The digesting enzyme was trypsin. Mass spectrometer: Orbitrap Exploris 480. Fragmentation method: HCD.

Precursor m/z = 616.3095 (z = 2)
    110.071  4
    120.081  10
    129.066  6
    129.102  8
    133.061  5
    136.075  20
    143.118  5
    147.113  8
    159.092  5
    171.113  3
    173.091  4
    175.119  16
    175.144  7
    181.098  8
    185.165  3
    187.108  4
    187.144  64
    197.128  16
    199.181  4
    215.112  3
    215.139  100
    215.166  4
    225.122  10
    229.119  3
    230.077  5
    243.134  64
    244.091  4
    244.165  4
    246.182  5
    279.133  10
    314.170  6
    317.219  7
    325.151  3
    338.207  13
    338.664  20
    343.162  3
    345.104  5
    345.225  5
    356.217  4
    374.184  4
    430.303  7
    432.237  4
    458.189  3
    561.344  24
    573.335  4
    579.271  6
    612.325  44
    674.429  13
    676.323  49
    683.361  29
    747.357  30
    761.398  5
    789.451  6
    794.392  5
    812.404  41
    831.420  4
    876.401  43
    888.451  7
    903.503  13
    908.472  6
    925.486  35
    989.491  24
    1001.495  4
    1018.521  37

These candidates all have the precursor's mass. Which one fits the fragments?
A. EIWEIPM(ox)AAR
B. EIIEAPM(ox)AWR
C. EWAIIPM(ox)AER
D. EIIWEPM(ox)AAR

Pick B, EIIEAPM(ox)AWR. For the b and y ions, the match counts are 3 for A, 11 for B, 1 for C and 5 for D.

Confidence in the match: 95%
Assignments:
- 175.119: y1
- 432.237: y3
- 579.271: y4
- 676.323: y5
- 338.664: y5++
- 747.357: y6
- 374.184: y6++
- 876.401: y7
- 989.491: y8
- 243.134: b2
- 356.217: b3
- 612.325: y5-CH4SO
- 683.361: y6-CH4SO
- 812.404: y7-CH4SO
- 925.486: y8-CH4SO
- 225.122: b2-H2O
- 338.207: b3-H2O
- 215.139: a2
- 314.170: internal IEA
- 159.092: Imm-W